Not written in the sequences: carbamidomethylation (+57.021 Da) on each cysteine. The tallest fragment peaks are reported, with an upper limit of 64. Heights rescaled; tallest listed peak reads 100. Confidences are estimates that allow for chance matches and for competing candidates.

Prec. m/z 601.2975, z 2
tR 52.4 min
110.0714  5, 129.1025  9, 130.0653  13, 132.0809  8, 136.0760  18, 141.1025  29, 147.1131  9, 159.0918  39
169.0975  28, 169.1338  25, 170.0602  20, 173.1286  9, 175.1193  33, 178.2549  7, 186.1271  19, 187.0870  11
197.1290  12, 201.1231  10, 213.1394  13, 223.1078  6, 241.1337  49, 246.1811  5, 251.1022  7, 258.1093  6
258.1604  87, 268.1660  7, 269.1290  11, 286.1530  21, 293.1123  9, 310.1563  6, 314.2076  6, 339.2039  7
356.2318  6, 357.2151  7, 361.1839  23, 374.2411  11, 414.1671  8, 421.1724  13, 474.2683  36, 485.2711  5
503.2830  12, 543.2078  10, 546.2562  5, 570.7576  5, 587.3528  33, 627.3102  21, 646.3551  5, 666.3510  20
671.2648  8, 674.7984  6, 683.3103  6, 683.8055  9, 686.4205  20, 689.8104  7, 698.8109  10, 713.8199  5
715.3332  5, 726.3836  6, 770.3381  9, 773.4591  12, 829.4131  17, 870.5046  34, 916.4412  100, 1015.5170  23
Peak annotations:
- y1 +K, 147.1131
- y2 +V, 246.1811
- y3 +Q, 374.2411
- y4 +E, 503.2830
- y5 +Y, 666.3510
- y6 +Y, 829.4131
- y7 +S, 916.4412
- y8 +V, 1015.5170
- b2 +WV, 286.1530
- y1-H2O, 129.1025
- y3-H2O, 356.2318
- y3-NH3, 357.2151
- y4-H2O, 485.2711
- a2, 258.1604
- int SYY, 414.1671
- int YEQ, 421.1724
- int SYYE, 543.2078
- imm. Y, 136.0760
- imm. W, 159.0918
Candidate: WVSYYEQVK
Estimated confidence: 99%
Modifications: none | Elemental formula: C58H80N12O16 | Error: -0.9 ppm | Explained intensity: 40% | Backbone bonds with an ion: 8 of 8 | Residues whose order the peaks leave open: none

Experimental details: Origin (species): Moorella thermoacetica ATCC 39073. Conditions of this sample: strain: ATCC 39073. Digestion of the proteins employed trypsin. Fragmentation by HCD; spectra measured on Orbitrap Fusion Lumos.